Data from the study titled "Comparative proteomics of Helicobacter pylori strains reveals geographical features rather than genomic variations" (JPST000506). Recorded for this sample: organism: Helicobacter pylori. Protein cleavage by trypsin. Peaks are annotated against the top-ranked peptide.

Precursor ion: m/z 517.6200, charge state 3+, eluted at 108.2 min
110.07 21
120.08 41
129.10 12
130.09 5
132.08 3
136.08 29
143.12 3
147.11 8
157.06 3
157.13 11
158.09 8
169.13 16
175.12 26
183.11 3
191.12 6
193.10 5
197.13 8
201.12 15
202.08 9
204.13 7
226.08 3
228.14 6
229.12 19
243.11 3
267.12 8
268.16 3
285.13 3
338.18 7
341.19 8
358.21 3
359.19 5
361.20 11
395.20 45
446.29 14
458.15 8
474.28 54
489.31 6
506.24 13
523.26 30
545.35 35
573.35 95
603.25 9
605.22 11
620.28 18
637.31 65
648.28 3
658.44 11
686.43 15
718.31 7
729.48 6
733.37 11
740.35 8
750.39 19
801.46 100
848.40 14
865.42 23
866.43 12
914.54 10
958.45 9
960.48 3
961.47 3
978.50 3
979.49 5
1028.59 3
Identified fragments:
175.12: y1+
338.18: y2+
395.20: y3+
523.26: y4+
637.31: y5+
750.39: y6+
865.42: y7+
978.50: y8+
361.20: b2+
474.28: b3+
573.35: b4+
686.43: b5+
801.46: b6+
914.54: b7+
1028.59: b8+
158.09: y1-NH3+
506.24: y4-NH3+
620.28: y5-NH3+
733.37: y6-NH3+
848.40: y7-NH3+
960.48: y8-H2O+
961.47: y8-NH3+
446.29: a3+
545.35: a4+
658.44: a5+
201.12: int(LD-CO)
228.14: int(LN)
229.12: int(LD)
243.11: int(NQ)
120.08: imm F
136.08: imm Y
Hits: {"(cam)-RFLVLDLNQGYR": "70%", "anything else": "30%"}
Observed mass: 1549.838 Da